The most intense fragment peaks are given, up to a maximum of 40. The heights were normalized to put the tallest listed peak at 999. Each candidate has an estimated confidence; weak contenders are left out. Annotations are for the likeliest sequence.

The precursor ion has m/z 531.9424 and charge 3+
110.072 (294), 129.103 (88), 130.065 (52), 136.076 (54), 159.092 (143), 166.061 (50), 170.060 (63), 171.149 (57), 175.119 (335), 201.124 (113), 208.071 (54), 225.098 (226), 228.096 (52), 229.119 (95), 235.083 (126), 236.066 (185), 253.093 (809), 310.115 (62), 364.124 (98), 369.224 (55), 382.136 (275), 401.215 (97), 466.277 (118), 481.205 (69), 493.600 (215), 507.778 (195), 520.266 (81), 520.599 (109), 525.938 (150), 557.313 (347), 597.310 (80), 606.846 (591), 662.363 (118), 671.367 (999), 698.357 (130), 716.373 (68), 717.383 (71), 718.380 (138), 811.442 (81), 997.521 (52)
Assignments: 175.119 y1 +R | 401.215 y3 +PE | 557.313 y4 +R | 507.778 y8++ | 606.846 y10++ +VV | 671.367 y11++ +E | 493.600 y12+++ +H | 253.093 b2 +DH | 382.136 b3 +E | 481.205 b4 +V | 597.310 b10++ | 698.357 y6-NH3 | 811.442 y7-NH3 | 997.521 y8-NH3 | 662.363 y11-H2O++ | 235.083 b2-H2O | 364.124 b3-H2O | 225.098 a2 | 525.938 parent-H2O+++ | 201.124 internal EV-CO | 229.119 internal EV | 110.072 imm. H | 159.092 imm. W
Possible peptides:
* DHEVVWLTGRPER (confidence 99%)
Formula: C70H108N22O21 | Error: -0.4 ppm | Matched intensity: 81% | Bonds covered: 8 of 12 | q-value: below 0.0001 | Protein match: Polynucleotide kinase PNKP phosphatase domain-containing protein (FRAAL2278, Q0RNG1) | Location: 59-71 | Measured neutral mass: 1592.805 Da

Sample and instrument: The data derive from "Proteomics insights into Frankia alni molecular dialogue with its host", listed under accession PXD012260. Material from Frankia alni ACN14a was analysed. Proteins were proteolysed with trypsin. What were the spectra measured on? Q Exactive.